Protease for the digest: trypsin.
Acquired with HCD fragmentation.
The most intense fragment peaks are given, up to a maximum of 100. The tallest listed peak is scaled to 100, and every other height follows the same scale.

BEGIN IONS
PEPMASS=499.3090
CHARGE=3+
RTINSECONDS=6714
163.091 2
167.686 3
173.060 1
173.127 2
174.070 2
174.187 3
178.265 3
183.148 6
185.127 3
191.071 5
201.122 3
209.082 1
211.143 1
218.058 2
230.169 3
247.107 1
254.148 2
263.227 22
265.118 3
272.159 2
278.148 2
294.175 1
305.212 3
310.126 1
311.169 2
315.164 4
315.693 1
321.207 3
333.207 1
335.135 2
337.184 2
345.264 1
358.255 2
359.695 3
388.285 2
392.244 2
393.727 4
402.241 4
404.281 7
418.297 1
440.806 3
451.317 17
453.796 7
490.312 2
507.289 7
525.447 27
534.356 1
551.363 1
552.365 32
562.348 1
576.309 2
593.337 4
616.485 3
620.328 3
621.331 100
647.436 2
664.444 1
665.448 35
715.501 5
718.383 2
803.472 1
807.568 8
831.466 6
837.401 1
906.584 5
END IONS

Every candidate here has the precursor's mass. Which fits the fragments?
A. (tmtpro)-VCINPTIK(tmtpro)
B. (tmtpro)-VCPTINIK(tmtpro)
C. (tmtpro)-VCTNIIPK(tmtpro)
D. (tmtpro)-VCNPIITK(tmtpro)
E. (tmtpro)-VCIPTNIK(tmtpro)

Option: D; peptide: (tmtpro)-VCNPIITK(tmtpro). The b and y ions that match come to 5 for A, 3 for B, 3 for C, 8 for D and 3 for E.

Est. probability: 99%
Peak annotations: 621.331 = b3, 665.448 = y3, 552.365 = y2, 451.317 = y1, 507.289 = b2, 404.281 = b1, 183.148 = internal PI-CO, 831.466 = b5, 593.337 = a3, 305.212 = tag ion, 647.436 = y3-H2O, 718.383 = b4, 218.058 = internal CN, 803.472 = a5, 211.143 = internal PI, 534.356 = y2-H2O